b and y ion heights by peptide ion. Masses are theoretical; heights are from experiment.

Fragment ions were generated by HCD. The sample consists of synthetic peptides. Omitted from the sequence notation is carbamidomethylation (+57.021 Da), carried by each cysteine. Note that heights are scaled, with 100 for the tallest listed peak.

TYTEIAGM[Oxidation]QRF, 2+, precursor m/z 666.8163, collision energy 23
166.086 [6] <y1>
265.118 [34] <b2>
322.187 [5] <y2>
366.166 [12] <b3>
419.716 [5] <y7(2+)>
450.246 [9] <y3>
495.209 [27] <b4>
534.761 [34] <y9(2+)>
584.277 [15] <b10(2+)>
597.281 [9] <y4>
608.293 [17] <b5>
616.292 [4] <y10(2+)>
654.303 [76] <y5>
679.330 [12] <b6>
725.340 [100] <y6>
838.424 [41] <y7>
883.387 [4] <b8>
967.467 [26] <y8>
1068.514 [59] <y9>

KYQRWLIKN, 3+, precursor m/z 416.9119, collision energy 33
133.061 [100] <y1>
261.156 [35] <y2>
374.240 [5] <y3>
438.248 [16] <b6(2+)>
479.285 [8] <y7(2+)>
494.790 [11] <b7(2+)>
560.817 [19] <y8(2+)>
875.489 [8] <b6>
988.573 [11] <b7>

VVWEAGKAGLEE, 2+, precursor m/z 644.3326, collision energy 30
148.060 [24] <y1>
199.144 [42] <b2>
277.103 [6] <y2>
385.223 [18] <b3>
390.187 [1] <y3>
447.209 [2] <y4>
449.743 [1] <b9(2+)>
452.225 [2] <y9(2+)>
514.266 [14] <b4>
518.246 [6] <y5>
545.264 [22] <y10(2+)>
585.303 [5] <b5>
594.798 [1] <y11(2+)>
646.341 [8] <y6>
703.362 [52] <y7>
774.399 [100] <y8>
841.457 [2] <b8>
898.478 [3] <b9>
903.442 [49] <y9>
1089.521 [53] <y10>
1140.605 [2] <b11>
1188.589 [2] <y11>

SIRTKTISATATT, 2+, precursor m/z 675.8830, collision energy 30
120.066 [18] <y1>
201.123 [14] <b2>
221.113 [82] <y2>
292.150 [6] <y3>
357.224 [16] <b3>
458.272 [7] <b4>
479.788 [28] <b9(2+)>
530.311 [57] <b10(2+)>
565.830 [100] <b11(2+)>
586.367 [15] <b5>
616.354 [82] <b12(2+)>
687.415 [16] <b6>
800.499 [44] <b7>
887.531 [23] <b8>
958.568 [44] <b9>
1059.616 [35] <b10>
1130.653 [48] <b11>

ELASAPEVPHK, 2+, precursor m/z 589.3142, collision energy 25
147.113 [3] <y1>
243.134 [22] <b2>
284.172 [2] <y2>
314.171 [10] <b3>
353.698 [10] <y6(2+)>
381.224 [29] <y3>
389.216 [4] <y7(2+)>
401.203 [5] <b4>
432.732 [5] <y8(2+)>
468.251 [13] <y9(2+)>
472.240 [9] <b5>
480.293 [5] <y4>
524.793 [3] <y10(2+)>
609.336 [2] <y5>
706.388 [100] <y6>
777.425 [18] <y7>
797.404 [2] <b8>
864.457 [30] <y8>
935.495 [33] <y9>
1031.516 [1] <b10>

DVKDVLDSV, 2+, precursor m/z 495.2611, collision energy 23
118.086 [42] <y1>
205.118 [85] <y2>
215.103 [27] <b2>
320.145 [19] <y3>
335.692 [1] <b6(2+)>
343.198 [6] <b3>
393.206 [13] <b7(2+)>
433.229 [6] <y4>
436.722 [18] <b8(2+)>
458.225 [9] <b4>
557.293 [34] <b5>
647.325 [1] <y6>
670.377 [56] <b6>
775.420 [42] <y7>
785.404 [100] <b7>
872.436 [53] <b8>